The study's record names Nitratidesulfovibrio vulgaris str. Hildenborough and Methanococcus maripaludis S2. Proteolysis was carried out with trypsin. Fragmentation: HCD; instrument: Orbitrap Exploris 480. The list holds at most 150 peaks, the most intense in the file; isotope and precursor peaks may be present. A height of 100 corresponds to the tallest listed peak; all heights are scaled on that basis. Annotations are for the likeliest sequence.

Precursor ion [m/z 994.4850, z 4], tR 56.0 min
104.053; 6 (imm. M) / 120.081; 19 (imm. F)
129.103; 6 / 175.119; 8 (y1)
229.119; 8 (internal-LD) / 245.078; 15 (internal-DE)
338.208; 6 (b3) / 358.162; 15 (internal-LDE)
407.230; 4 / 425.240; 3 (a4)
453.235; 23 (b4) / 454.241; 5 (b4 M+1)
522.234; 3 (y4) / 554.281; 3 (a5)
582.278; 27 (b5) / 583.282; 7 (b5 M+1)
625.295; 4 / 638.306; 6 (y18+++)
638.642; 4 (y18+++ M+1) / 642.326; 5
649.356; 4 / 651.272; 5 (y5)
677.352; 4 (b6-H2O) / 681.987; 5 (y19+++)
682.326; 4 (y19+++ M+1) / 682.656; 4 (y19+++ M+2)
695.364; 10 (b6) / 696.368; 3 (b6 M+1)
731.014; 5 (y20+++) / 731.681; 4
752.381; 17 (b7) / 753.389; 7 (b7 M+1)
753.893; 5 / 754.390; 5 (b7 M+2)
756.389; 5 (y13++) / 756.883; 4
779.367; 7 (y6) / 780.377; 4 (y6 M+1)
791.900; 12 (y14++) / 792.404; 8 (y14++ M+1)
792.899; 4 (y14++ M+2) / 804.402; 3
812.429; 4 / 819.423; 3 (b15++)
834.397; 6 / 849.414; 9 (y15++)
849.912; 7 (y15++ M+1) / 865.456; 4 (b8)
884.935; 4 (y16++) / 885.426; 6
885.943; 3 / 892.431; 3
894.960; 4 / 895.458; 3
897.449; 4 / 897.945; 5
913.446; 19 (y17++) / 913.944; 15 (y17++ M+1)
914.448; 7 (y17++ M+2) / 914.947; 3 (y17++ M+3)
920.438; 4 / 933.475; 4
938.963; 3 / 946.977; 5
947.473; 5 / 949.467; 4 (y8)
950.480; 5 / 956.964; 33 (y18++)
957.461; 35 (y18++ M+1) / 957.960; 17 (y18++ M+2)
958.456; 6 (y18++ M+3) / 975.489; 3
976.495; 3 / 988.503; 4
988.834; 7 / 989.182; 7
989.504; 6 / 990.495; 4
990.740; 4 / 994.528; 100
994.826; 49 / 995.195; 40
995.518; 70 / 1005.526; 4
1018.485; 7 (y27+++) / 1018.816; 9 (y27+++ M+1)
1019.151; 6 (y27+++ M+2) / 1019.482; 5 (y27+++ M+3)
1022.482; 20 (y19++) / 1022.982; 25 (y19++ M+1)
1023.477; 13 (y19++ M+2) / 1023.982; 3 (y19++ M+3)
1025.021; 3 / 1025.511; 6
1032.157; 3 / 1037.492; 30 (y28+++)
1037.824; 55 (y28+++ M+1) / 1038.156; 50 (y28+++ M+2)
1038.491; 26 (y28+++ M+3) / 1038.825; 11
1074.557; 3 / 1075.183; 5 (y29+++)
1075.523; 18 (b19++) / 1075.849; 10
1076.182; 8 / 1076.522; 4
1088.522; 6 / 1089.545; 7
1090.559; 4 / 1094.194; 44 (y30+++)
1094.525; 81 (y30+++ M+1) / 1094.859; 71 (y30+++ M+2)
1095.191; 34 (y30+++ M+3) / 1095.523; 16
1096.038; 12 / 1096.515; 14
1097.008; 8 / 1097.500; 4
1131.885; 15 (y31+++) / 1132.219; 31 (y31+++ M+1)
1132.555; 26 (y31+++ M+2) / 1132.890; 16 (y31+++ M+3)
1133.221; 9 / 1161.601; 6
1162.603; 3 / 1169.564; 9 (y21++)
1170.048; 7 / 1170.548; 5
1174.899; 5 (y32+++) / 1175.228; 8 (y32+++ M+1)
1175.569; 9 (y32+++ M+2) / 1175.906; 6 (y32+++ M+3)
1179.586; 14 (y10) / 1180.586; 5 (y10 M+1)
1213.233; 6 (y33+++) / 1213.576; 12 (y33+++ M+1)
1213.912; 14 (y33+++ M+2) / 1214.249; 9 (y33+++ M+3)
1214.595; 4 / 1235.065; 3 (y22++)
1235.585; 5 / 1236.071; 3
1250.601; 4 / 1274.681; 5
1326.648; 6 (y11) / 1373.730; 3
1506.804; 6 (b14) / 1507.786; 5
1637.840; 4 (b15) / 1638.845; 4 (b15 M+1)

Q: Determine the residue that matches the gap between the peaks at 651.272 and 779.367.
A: The distance between the peaks is 128.095, which fits the residue mass of lysine (K), 128.095.

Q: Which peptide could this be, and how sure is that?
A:
  [-17.0265]-QILDELGIGGERLEMFFMSGADAGKFTEAVKEMTDR - very high